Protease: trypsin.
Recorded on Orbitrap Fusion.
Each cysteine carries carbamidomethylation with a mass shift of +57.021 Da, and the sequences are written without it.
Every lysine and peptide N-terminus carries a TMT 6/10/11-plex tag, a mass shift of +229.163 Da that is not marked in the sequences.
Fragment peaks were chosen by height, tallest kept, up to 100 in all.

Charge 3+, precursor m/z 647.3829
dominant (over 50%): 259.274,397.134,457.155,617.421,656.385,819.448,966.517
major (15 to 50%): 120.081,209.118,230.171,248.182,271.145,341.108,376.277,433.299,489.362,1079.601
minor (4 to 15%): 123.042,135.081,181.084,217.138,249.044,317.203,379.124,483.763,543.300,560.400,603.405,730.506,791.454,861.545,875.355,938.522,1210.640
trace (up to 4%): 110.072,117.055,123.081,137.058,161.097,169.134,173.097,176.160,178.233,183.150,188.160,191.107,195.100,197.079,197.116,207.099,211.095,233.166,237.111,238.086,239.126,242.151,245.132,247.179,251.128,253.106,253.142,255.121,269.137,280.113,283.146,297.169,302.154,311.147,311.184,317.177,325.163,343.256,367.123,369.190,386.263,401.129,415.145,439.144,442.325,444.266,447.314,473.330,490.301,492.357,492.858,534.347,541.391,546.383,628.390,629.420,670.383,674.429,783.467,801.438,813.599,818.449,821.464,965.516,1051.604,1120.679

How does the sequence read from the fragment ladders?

In neutral form, the 3+ precursor at m/z 647.3829 has a mass of 1939.127 Da.

In the y series, reading runs from the C-terminus and begins at water plus a proton (19.018):
y1 376.277: +357.259 = K(+229.16)
y2 489.362: +113.085 = L/I
y3 560.400: +71.038 = A
y4 617.421: +57.021 = G
y5 730.506: +113.085 = L/I
y6 861.545: +131.039 = M
Delta (MH+ - last y): 1078.59 = residues not identified by this step

b ladder from the N-terminus, baseline proton = 1.007:
b1 317.203: +316.196 = S with the terminal +229.16
b3 543.300: +226.097 = a gap that could be E + P
b4 656.385: +113.085 = L/I
b5 819.448: +163.063 = Y
b6 966.517: +147.069 = F
b7 1079.601: +113.084 = L/I
b8 1210.640: +131.039 = M

That gives S(226.097 Da)LYFLMLGALK; these steps do not settle the rest. Read L as L or I.

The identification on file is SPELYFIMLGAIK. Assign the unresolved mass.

The gap of 226.097 is PE, calculated 226.095.
The whole peptide comes to 1939.126 Da, against 1939.127 measured.

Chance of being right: 0.99
Peak assignments: {"y1": 376.28, "y2": 489.36, "y3": 560.40, "y4": 617.42, "y5": 730.51, "y6": 861.55, "b1": 317.20, "b3": 543.30, "b4": 656.39, "b5": 819.45, "b6": 966.52, "b7": 1079.60, "b8": 1210.64, "b5-H2O": 801.44, "a2": 386.26, "a4": 628.39, "a5": 791.45, "a6": 938.52, "a7": 1051.60, "internal IM-CO": 217.14, "internal LGA": 242.15, "internal IM": 245.13, "internal MLG": 302.15, "imm. F": 120.08, "cleaved tag": 230.17}